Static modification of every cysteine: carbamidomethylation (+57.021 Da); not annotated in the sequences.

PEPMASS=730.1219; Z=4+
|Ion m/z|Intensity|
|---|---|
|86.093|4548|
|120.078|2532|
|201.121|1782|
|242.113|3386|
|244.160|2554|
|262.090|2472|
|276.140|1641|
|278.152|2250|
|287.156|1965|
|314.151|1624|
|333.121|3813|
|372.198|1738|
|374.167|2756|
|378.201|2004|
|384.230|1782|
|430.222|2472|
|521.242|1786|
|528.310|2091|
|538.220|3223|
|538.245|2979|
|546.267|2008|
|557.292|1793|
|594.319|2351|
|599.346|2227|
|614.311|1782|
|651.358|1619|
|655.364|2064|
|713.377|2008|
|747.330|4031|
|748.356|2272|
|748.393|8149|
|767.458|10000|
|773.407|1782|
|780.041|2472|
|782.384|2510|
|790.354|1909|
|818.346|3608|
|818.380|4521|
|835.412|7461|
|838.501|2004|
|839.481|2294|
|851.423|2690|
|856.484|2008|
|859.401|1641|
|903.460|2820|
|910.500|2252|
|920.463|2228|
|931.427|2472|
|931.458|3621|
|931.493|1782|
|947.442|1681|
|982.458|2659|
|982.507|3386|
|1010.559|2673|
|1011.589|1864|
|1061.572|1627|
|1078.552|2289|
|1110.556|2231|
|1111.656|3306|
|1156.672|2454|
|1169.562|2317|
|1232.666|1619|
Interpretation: TCAPLAVLQGHSASITSLQFSPLCSGSK (confidence 0.90)
Chemical formula: C125H205N35O41S2
Precursor mass error: +3.8 ppm
Share of listed intensity explained: 20%
Cleavages seen: 8 of 27
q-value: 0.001
Source protein: PH-interacting protein (PHIP, Q8WWQ0)
Protein positions: 256-283
Precursor neutral mass: 2916.458 Da
Order taken from the database: T1-C2, P4-V7, L8-Q19, P22-L23, S25-K28
Explained peaks:
120.078	imm F
262.090	b_2
333.121	b_3
378.201	y_4
538.220	y_5
713.377	b_7
748.356	y_7
818.380	y_8-NH3
835.412	y_8
982.458	y_9

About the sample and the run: The specimen is from Homo sapiens. Digestion was done with trypsin. Spectrometer: TripleTOF 5600.